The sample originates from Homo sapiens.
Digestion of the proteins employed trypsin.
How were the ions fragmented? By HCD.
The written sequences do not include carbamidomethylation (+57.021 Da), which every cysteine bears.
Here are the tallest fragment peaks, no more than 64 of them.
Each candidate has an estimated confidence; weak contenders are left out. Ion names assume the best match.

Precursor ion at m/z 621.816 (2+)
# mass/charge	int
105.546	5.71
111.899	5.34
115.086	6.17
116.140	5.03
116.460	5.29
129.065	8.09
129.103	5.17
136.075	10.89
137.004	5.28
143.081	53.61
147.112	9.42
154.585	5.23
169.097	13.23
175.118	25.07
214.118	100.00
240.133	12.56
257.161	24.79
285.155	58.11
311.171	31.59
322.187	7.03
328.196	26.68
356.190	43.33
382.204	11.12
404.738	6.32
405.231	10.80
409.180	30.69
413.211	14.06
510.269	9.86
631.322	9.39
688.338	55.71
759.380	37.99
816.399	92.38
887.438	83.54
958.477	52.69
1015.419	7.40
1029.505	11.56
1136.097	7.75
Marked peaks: 115.086 is a2, 129.065 is AG internal, 143.081 is b2, 175.118 is y1, 214.118 is b3, 257.161 is y2-17, 285.155 is b4, 328.196 is a5, 356.190 is b5, 405.231 is y3, 631.322 is y5, 688.338 is y6, 759.380 is y7, 816.399 is y8, 887.438 is y9, 958.477 is y10, 1029.505 is y11
Match: AAAAAAGAGPEMVR [99%]
Backbone bonds with an ion: 10 of 13
Precursor neutral mass: 1241.617 Da